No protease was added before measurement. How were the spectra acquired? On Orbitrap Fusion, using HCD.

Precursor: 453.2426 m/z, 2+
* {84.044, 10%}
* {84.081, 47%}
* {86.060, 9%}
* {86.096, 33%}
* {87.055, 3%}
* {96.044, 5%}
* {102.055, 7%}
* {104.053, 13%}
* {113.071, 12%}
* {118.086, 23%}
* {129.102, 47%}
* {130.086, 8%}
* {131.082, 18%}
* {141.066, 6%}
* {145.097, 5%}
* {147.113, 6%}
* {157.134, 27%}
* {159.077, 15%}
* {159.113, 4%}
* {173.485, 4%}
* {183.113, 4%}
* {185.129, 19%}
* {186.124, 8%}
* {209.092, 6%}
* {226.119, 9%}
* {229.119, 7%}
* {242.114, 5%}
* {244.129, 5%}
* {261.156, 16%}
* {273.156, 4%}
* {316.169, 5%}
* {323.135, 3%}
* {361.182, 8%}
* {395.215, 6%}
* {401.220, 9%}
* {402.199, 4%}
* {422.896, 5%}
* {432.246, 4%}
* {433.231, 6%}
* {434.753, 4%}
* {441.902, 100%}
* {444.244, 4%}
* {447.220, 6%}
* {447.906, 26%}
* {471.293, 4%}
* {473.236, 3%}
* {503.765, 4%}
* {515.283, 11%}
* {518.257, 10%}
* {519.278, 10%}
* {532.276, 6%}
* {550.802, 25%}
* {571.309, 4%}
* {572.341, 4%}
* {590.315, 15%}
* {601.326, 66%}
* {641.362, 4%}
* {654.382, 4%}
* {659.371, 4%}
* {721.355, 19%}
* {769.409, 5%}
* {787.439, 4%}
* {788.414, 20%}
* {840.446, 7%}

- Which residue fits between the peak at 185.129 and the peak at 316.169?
  A gap of 131.040 fits methionine (M), residue mass 131.040.

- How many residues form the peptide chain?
  Residues: 9.

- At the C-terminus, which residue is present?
  It is valine (V).

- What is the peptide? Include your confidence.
  ALMASGKEV
Match probability: 99%

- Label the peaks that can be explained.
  [(118.086, "y1"), (432.246, "y4"), (519.278, "y5"), (590.315, "y6"), (721.355, "y7"), (361.182, "y7++"), (185.129, "b2"), (316.169, "b3"), (229.119, "y2-H2O"), (157.134, "a2"), (273.156, "internal SGK"), (402.199, "internal SGKE"), (84.044, "immonium E-H2O"), (84.081, "immonium K-NH3"), (86.096, "immonium L/I"), (102.055, "immonium E"), (104.053, "immonium M")]

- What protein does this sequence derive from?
  Tetratricopeptide repeat protein 13 (TTC13, Q8NBP0), residues 780 to 788.

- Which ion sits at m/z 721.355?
  The peak at m/z 721.355 is the ion y7, which here means the last 7 residues (MASGKEV), charge 1+.